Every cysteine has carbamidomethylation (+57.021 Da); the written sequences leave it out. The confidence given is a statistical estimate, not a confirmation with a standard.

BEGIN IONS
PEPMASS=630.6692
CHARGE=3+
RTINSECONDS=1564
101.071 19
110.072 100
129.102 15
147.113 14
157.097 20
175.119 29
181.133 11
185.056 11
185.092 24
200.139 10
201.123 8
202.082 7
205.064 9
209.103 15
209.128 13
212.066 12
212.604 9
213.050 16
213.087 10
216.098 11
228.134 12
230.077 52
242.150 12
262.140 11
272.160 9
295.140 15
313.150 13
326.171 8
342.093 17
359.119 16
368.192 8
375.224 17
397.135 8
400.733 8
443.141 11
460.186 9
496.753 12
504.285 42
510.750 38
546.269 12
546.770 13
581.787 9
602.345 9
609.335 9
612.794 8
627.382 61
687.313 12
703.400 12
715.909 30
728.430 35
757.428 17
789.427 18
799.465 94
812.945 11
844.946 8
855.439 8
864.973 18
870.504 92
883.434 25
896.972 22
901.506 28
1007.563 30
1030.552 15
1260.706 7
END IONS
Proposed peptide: PSQM(+15.99)GLGPVHAATPILER, 99%
Modified residues: oxidation on M4; Calculated monoisotopic mass: 1888.9829 Da; Termini: one end was not made by the enzyme
Peak annotations: y1 (175.119) | y3(2+) (209.128) | y5 (627.382) | y6 (728.430) | y7 (799.465) | y8 (870.504) | y9 (1007.563) | y9(2+) (504.285) | y11(2+) (602.345) | y12 (1260.706) | y14(2+) (715.909) | y15(2+) (789.427) | y17(2+) (896.972) | b2 (185.092) | b3 (313.150) | b4 (460.186) | b7 (687.313) | b9 (883.434) | b10(2+) (510.750) | b11(2+) (546.269) | b12(2+) (581.787) | y15-CH4SO(2+) (757.428) | y16-NH3(2+) (844.946) | y17-CH4SO(2+) (864.973) | b3-H2O (295.140) | a2 (157.097) | a9 (855.439) | prec-CH4SO(3+) (609.335) | internal-M(+15.99)G (205.064) | internal-HA (209.103) | internal-SQ (216.098) | internal-GLG (228.134) | immonium Q (101.071) | immonium H (110.072) | b11(2+) iso1 (546.770)

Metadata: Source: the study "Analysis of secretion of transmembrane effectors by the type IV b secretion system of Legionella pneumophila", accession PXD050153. The sample material stems from Legionella pneumophila. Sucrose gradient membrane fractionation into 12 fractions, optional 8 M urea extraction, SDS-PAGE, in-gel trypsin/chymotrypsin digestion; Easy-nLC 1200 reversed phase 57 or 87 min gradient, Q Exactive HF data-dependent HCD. Proteins were digested with trypsin. The spectra were recorded with HCD fragmentation.